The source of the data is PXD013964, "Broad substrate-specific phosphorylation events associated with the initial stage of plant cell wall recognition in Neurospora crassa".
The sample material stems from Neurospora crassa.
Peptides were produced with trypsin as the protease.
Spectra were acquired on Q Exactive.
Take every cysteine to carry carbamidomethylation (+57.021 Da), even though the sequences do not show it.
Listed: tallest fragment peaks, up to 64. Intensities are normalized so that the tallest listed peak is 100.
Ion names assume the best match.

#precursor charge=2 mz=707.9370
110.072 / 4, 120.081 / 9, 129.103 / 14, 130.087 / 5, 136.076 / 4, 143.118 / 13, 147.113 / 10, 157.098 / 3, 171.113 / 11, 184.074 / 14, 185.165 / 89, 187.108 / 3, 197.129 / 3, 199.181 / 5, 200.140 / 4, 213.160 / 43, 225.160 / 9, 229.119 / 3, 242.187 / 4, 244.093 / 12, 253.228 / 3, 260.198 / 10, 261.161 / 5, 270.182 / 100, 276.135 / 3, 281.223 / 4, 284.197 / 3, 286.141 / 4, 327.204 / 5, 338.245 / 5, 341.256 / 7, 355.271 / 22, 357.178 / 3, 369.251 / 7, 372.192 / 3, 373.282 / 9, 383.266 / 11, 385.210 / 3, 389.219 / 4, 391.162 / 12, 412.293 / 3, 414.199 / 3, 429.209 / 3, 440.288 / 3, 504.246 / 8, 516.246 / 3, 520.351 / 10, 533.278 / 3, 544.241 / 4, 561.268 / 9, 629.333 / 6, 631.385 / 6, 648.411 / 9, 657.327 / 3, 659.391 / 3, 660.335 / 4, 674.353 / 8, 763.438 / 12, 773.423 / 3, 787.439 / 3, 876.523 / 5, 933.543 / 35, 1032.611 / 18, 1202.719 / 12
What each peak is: 147.113 [y1 +K]; 260.198 [y2 +L]; 373.282 [y3 +L]; 520.351 [y4 +F]; 648.411 [y5 +Q]; 763.438 [y6 +D]; 876.523 [y7 +I]; 933.543 [y8 +G]; 1032.611 [y9 +V]; 1202.719 [y11 +GL]; 213.160 [b2 +IV]; 270.182 [b3 +G]; 383.266 [b4 +L]; 129.103 [y1-18]; 130.087 [y1-17]; 355.271 [y3-18]; 631.385 [y5-17]; 185.165 [a2]; 242.187 [a3]; 143.118 [internal GL-28]; 157.098 [internal VG]; 171.113 [internal GL]; 229.119 [internal ID]; 244.093 [internal DQ]; 261.161 [internal FL]; 276.135 [internal QF]; 286.141 [internal GID]; 327.204 [internal GLVG]; 357.178 [internal IDQ]; 369.251 [internal VGLV]; 385.210 [internal VGID]; 389.219 [internal QFL]; 391.162 [internal DQF]; 414.199 [internal GIDQ]; 504.246 [internal IDQF]; 120.081 [F immonium]
Proposed peptide: IVGLVGIDQFLLK, probability 99%
Modifications: none
Monoisotopic mass: 1413.8595 Da
Precursor mass error: -0.1 ppm
Intensity explained: 80%
From protein: Elongation factor 2 (cot-3, Q96X45)
Position in protein: 454-466
Peptide ends: one end was not made by the enzyme
Order taken from the database: I1-V2